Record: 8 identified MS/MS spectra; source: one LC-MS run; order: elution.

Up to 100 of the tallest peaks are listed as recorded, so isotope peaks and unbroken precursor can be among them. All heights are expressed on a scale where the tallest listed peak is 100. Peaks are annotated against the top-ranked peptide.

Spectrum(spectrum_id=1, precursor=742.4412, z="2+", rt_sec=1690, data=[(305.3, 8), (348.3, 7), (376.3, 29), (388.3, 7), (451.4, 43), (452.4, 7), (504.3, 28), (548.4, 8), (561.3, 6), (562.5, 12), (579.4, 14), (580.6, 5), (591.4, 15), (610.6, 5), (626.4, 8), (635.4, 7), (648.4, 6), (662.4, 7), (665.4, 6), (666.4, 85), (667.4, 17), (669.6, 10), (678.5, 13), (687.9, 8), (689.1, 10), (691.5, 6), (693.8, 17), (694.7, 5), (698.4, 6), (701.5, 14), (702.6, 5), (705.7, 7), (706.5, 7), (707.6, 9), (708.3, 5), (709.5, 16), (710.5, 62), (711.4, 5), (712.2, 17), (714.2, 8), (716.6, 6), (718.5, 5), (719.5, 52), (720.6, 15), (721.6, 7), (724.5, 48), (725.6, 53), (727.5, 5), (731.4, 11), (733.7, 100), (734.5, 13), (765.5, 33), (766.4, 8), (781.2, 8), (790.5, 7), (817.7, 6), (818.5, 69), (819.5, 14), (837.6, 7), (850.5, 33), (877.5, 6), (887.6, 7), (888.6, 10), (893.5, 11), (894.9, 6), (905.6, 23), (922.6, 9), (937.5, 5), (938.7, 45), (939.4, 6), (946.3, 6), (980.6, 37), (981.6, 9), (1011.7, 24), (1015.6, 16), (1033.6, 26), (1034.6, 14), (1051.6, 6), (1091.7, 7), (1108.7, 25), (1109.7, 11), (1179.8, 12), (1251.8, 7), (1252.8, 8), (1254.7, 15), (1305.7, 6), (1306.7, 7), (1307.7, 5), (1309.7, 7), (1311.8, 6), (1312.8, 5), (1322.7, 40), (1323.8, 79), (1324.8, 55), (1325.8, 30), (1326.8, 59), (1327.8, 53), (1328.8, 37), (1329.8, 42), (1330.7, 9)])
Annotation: y1 +K[TMTpro] at 451.4, y2 +Q at 579.4, y3 +S at 666.4, y4 +V at 765.5, y5 +Q at 893.5, y6 +S at 980.6, y7 +Q at 1108.7, b1 +[TMTpro]-A at 376.3, b2 +Q at 504.3, b3 +S at 591.4, b4 +Q at 719.5, b5 +V at 818.5, b6 +S at 905.6, b7 +Q at 1033.6, y2-H2O at 561.3, y2-NH3 at 562.5, y3-H2O at 648.4, y7-NH3 at 1091.7, b4-H2O at 701.5, b6-H2O at 887.6, b6-NH3 at 888.6, b7-H2O at 1015.6, a1 at 348.3, a4 at 691.5, a5 at 790.5, parent-H2O++ at 733.7, y1 M+1 at 452.4, y2 M+1 at 580.6, y3 M+1 at 667.4, b4-H2O M+1 at 702.6, b4 M+1 at 720.6, y4 M+1 at 766.4, b5 M+1 at 819.5, y6 M+1 at 981.6, b7 M+1 at 1034.6, y7 M+1 at 1109.7
Sequence: [TMTpro]-AQSQVSQK[TMTpro] [99%]
Share of listed intensity explained: 43%; Taxon: Rattus norvegicus

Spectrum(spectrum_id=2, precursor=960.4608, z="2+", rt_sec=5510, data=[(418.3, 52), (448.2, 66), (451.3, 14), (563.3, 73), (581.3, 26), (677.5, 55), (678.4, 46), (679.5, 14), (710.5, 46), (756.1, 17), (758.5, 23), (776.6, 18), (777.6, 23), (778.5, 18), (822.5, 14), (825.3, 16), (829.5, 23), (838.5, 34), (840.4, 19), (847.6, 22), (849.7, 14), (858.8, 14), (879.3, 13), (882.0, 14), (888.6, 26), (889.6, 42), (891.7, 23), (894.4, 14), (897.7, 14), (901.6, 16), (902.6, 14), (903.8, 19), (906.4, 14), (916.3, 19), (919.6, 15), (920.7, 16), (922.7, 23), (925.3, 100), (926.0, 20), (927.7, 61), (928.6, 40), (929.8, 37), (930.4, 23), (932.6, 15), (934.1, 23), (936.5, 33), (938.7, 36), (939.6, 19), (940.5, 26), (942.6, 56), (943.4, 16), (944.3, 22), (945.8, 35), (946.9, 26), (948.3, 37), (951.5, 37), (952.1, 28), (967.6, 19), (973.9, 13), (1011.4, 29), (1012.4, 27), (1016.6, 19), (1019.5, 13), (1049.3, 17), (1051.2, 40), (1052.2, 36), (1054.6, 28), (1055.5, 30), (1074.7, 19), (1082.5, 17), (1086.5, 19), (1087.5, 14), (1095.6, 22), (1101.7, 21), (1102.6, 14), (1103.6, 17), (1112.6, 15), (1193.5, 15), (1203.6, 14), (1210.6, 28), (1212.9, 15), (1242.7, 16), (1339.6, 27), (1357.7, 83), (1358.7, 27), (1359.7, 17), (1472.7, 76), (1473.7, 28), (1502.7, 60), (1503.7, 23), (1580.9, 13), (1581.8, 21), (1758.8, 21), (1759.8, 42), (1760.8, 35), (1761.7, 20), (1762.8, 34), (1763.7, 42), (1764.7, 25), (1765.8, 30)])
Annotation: y3 +WSR at 448.2, y4 +D at 563.3, y6 +FD at 825.3, y8 +EQ at 1082.5, y9 +Q at 1210.6, y10 +E at 1339.6, y11 +Y at 1502.7, b1 +[TMTpro]-L at 418.3, b2 +Y at 581.3, b3 +E at 710.5, b4 +Q at 838.5, b5 +E at 967.6, b6 +Q at 1095.6, b7 +F at 1242.7, b8 +D at 1357.7, b9 +D at 1472.7, y9-NH3 at 1193.5, parent-H2O++ at 951.5, b8 M+1 at 1358.7, b9 M+1 at 1473.7, y11 M+1 at 1503.7
Sequence: [TMTpro]-LYEQEQFDDWSR [99%]
Share of listed intensity explained: 29%

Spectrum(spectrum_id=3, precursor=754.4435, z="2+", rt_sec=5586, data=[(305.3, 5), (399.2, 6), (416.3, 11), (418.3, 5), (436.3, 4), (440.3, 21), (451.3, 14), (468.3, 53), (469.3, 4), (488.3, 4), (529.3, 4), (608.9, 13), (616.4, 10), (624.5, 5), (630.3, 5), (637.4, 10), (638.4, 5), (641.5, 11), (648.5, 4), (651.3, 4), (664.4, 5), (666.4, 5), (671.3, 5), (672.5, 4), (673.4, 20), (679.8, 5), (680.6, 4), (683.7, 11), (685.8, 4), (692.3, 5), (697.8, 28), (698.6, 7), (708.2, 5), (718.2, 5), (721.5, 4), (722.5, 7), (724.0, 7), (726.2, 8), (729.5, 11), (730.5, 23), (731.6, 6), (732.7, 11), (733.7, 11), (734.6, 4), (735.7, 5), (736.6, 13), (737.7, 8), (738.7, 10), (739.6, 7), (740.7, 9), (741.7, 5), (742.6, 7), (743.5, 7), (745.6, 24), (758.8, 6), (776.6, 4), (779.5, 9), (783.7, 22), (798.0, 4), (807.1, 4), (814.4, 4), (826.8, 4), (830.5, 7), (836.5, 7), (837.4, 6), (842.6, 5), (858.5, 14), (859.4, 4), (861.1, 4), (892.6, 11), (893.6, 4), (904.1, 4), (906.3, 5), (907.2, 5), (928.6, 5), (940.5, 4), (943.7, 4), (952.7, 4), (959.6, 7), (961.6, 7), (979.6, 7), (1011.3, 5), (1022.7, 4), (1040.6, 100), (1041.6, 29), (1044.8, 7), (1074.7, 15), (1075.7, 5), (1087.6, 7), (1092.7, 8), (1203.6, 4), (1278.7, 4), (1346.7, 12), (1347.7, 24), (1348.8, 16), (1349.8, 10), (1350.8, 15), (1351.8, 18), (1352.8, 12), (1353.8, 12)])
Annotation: y4 at 416.3, y5 +I at 529.3, y6 +S at 616.4, y7 +I at 729.5, y8 +L at 842.6, y9 +T at 943.7, y10 +P at 1040.6, b1 +[TMTpro]-Y at 468.3, b3 +PT at 666.4, b4 +L at 779.5, b5 +I at 892.6, b6 +S at 979.6, b7 +I at 1092.7, y4-NH3 at 399.2, y10-H2O at 1022.7, b3-H2O at 648.5, b6-H2O at 961.6, b7-H2O at 1074.7, a1 at 440.3, parent-H2O++ at 745.6, b1 M+1 at 469.3, b5 M+1 at 893.6, y10 M+1 at 1041.6, b7-H2O M+1 at 1075.7
Sequence: [TMTpro]-YPTLISIPGSR [99%]
Share of listed intensity explained: 37%; Taxon: Rattus norvegicus

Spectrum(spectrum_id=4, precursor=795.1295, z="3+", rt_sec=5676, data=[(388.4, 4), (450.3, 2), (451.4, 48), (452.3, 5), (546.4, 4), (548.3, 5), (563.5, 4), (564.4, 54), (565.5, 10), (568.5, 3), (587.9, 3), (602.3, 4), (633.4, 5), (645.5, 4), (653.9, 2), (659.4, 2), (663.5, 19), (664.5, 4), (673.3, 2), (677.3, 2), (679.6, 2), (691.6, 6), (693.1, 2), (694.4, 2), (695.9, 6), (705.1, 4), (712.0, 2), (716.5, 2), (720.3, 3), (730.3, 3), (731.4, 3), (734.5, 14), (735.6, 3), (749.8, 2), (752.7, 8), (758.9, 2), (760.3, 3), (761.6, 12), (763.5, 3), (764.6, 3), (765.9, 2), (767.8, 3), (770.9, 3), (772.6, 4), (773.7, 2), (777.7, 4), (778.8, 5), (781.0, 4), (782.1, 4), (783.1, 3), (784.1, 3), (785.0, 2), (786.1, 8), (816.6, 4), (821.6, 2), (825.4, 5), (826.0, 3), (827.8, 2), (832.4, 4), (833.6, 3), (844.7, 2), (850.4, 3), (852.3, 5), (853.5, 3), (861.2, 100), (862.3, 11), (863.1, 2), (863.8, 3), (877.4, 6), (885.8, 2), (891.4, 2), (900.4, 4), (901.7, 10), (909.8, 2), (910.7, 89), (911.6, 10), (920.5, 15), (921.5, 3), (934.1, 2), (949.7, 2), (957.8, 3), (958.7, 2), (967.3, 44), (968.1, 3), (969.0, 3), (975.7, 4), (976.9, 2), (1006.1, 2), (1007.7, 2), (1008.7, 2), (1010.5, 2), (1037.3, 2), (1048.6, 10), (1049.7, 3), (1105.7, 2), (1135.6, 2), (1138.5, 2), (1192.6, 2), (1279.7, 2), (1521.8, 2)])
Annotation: y1 +K[TMTpro] at 451.4, y2 +L at 564.4, y3 +V at 663.5, y4 +A at 734.5, y6 +LQ at 975.7, b4 at 633.4, b5 +S at 720.3, b6 +T at 821.6, b7 +V at 920.5, b8 +Q at 1048.6, b9 +S at 1135.6, b10 +G at 1192.6, b11 +S at 1279.7, b13 +EL at 1521.8, b13++ at 761.6, b15++ +QA at 861.2, b16++ +V at 910.7, b17++ +L at 967.3, y2-H2O at 546.4, y3-H2O at 645.5, y4-H2O at 716.5, b16-H2O++ at 901.7, y1 M+1 at 452.3, y2 M+1 at 565.5, y3 M+1 at 664.5, y4 M+1 at 735.6, b7 M+1 at 921.5, b8 M+1 at 1049.7
Sequence: [TMTpro]-GGTLSTVQSGSELQAVLK[TMTpro] [99%]
Share of listed intensity explained: 66%; Taxon: Rattus norvegicus

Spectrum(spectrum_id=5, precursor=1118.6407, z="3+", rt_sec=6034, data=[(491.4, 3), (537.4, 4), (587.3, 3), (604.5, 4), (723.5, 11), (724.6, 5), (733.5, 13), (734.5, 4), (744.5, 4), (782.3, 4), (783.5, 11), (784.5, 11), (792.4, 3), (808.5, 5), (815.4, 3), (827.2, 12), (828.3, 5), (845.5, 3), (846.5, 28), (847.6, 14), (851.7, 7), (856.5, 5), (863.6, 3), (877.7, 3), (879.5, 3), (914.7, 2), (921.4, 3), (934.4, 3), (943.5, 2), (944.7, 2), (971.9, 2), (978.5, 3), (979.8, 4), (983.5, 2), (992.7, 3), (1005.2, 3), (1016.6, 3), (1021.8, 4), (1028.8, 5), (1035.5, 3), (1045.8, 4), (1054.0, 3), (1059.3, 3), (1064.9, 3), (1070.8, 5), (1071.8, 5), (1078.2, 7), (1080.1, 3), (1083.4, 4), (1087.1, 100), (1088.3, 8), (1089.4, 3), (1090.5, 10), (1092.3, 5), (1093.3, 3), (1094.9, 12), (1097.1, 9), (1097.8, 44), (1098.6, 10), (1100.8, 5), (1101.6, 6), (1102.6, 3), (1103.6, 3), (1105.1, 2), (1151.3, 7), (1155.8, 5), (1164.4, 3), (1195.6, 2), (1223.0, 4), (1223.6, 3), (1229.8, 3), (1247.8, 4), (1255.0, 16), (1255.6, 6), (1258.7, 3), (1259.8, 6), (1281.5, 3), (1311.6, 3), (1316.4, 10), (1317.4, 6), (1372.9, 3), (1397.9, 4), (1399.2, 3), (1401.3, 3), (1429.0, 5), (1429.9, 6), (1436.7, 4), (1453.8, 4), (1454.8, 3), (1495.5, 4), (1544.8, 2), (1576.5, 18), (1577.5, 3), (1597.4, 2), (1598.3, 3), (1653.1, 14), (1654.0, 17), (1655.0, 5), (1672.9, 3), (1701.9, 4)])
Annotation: y6 at 723.5, y9 +EIK[TMTpro] at 1397.9, y12 +PSA at 1653.1, y12++ at 827.2, y20++ at 1255.0, b2 +[TMTpro]-SV at 491.4, b3 +I at 604.5, b4 +E at 733.5, b5 +I at 846.5, b13 at 1701.9, b19++ at 1316.4, b8-H2O at 1097.8, y6 M+1 at 724.6, b4 M+1 at 734.5, b5 M+1 at 847.6, b8-H2O M+1 at 1098.6, y12 M+1 at 1654.0
Sequence: [TMTpro]-SVIEIPTAPM[Oxidation]ENVPSAEIK[TMTpro]PQIPIR [99%]
Share of listed intensity explained: 32%

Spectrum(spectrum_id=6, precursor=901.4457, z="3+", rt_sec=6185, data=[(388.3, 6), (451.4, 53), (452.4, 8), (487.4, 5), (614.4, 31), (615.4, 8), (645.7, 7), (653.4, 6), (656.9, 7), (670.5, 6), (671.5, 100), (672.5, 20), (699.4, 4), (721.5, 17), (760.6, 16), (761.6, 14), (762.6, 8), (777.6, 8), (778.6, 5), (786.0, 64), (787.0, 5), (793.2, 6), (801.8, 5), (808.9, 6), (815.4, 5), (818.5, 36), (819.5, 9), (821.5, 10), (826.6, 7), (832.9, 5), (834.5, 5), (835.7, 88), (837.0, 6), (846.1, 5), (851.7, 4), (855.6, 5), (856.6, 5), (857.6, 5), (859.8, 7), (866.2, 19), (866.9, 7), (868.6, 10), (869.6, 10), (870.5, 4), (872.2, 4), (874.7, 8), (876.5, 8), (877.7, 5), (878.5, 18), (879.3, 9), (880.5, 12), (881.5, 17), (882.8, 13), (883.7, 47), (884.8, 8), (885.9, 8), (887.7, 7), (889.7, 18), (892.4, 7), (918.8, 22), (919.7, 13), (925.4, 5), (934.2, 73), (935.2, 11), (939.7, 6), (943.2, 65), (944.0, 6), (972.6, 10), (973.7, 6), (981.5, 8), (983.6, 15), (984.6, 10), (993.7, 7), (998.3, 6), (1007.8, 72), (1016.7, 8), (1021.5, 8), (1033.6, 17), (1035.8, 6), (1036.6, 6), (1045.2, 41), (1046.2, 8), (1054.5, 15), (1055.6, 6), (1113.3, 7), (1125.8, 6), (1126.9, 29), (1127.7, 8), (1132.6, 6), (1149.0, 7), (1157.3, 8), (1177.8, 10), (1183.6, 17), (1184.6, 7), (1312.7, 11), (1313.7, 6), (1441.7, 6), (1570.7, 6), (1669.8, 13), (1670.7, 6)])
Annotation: y1 +K[TMTpro] at 451.4, y2 +Y at 614.4, y3 +G at 671.5, y4 +F at 818.5, y6 +QS at 1033.6, y10++ at 760.6, y13++ +FAE at 934.2, b5 at 983.6, b6 +A at 1054.5, b7 +E at 1183.6, b8 +E at 1312.7, b8++ at 656.9, b9 +E at 1441.7, b10 +E at 1570.7, b10++ at 786.0, b11 +V at 1669.8, b11++ at 835.7, b13++ +QS at 943.2, b15++ +FG at 1045.2, b16++ +Y at 1126.9, y3-H2O at 653.4, b14-H2O++ at 1007.8, b9++ or b3 at 721.5, y1 M+1 at 452.4, y2 M+1 at 615.4, y3 M+1 at 672.5, b5 M+1 at 984.6, b6 M+1 at 1055.6, b7 M+1 at 1184.6, b8 M+1 at 1313.7, b11 M+1 at 1670.7
Sequence: [Acetyl]-MK[TMTpro]DDFAEEEEVQSFGYK[TMTpro] [99%]
Share of listed intensity explained: 60%; Taxon: Rattus norvegicus

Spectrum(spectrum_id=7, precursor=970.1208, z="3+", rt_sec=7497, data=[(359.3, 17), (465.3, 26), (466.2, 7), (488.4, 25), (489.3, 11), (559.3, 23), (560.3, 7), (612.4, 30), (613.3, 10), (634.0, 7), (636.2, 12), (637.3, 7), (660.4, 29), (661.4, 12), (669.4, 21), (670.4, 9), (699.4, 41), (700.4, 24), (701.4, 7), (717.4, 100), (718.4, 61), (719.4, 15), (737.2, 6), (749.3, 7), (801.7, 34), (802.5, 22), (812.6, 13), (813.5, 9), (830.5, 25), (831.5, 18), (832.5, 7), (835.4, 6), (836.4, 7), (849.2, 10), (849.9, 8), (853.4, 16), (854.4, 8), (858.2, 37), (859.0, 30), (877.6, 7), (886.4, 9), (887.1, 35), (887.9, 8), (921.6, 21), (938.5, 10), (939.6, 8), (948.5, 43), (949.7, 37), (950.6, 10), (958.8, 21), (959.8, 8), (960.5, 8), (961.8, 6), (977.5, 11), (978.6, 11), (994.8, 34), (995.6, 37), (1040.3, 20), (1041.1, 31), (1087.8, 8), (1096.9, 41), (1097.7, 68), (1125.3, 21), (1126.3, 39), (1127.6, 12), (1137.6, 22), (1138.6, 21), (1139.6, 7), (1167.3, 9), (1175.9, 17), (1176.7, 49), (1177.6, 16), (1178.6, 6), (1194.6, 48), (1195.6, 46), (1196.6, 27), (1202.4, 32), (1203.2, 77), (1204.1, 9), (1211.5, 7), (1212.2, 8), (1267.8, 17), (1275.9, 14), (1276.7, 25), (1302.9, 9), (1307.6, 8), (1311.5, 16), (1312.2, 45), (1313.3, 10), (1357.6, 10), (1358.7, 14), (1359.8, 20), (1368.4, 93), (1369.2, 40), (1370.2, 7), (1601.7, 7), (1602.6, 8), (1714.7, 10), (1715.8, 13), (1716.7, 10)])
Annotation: y3 +ALR at 359.3, y4 +E at 488.4, y5 +A at 559.3, y6 +T at 660.4, y7 +G at 717.4, y8 +L at 830.5, y9 +F at 977.5, y10 +C[Carbamidomethyl] at 1137.6, y11 +G at 1194.6, y12 +L at 1307.6, b1 +[TMTpro]-C[Carbamidomethyl] at 465.3, b2 +F at 612.4, b3 +G at 669.4, b5 +PS at 853.4, b9 at 1357.6, b11 +DE at 1601.7, b11++ at 801.7, b12 +L at 1714.7, b12++ at 858.2, b13++ +G at 886.4, b16++ +C[Carbamidomethyl]FL at 1096.9, b17++ +G at 1125.3, b20++ +TAE at 1275.9, y7-H2O at 699.4, y9-NH3 at 960.5, b5-H2O at 835.4, b5-NH3 at 836.4, b6-H2O at 948.5, b13-H2O++ at 877.6, b22-H2O++ at 1358.7, a6 at 938.5, b1 M+1 at 466.2, y4 M+1 at 489.3, y5 M+1 at 560.3, b2 M+1 at 613.3, y6 M+1 at 661.4, b3 M+1 at 670.4, y7 M+1 at 718.4, b5 M+1 at 854.4, b11 M+1 at 1602.6
Sequence: [TMTpro]-C[Carbamidomethyl]FGPSIC[Carbamidomethyl]C[Carbamidomethyl]ADELGC[Carbamidomethyl]FLGTAEALR [99%]
Share of listed intensity explained: 40%; Taxon: Rattus norvegicus

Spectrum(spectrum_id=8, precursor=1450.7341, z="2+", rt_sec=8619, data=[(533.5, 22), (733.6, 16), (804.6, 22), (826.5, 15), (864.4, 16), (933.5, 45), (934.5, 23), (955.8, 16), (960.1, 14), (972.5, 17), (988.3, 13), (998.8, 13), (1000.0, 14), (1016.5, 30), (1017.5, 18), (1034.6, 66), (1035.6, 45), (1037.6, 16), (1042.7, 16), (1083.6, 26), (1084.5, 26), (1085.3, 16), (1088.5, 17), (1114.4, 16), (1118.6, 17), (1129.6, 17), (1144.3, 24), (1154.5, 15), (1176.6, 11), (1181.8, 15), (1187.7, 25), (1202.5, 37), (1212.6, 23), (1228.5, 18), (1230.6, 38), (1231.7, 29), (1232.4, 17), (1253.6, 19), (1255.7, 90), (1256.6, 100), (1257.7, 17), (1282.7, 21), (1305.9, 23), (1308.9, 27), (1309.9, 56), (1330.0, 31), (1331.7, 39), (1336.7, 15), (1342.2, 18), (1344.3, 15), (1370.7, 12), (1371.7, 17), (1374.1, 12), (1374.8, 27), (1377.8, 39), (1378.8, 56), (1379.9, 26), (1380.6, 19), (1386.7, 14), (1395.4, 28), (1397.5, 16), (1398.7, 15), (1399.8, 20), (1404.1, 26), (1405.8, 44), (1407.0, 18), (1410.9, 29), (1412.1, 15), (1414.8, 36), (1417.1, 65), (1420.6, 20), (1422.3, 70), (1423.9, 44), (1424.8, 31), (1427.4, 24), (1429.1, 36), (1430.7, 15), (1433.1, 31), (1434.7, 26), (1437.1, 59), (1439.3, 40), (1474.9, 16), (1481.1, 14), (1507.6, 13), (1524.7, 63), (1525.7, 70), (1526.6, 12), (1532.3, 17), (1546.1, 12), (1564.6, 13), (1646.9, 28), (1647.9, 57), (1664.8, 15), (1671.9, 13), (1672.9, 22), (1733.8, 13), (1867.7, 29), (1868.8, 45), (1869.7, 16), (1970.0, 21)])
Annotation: y7 at 826.5, y9 +EQ at 1083.6, y11 +GD at 1255.7, b2 +[TMTpro]-LD at 533.5, b4 +LS at 733.6, b5 +A at 804.6, b6 +E at 933.5, b7 +T at 1034.6, b9 +PV at 1230.6, b10 +F at 1377.8, b11 +P at 1474.9, b7-H2O at 1016.5, b6 M+1 at 934.5, b7-H2O M+1 at 1017.5, b7 M+1 at 1035.6, b9 M+1 at 1231.7
Sequence: [TMTpro]-LDLSAETPVFPGNGDEQPLTENPR [90%]
Share of listed intensity explained: 20%; Taxon: Rattus norvegicus

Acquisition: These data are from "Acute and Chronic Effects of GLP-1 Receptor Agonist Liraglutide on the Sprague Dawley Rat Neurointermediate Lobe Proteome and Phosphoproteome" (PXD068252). Sample organism: Rattus norvegicus. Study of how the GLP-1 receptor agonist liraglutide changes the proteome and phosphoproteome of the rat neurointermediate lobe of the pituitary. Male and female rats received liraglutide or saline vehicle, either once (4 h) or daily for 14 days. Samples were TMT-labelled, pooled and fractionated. enzyme=trypsin. Mass spectrometer: Orbitrap Fusion Lumos. Fragmentation method: CID. Fragment tolerance: 0.5 m/z.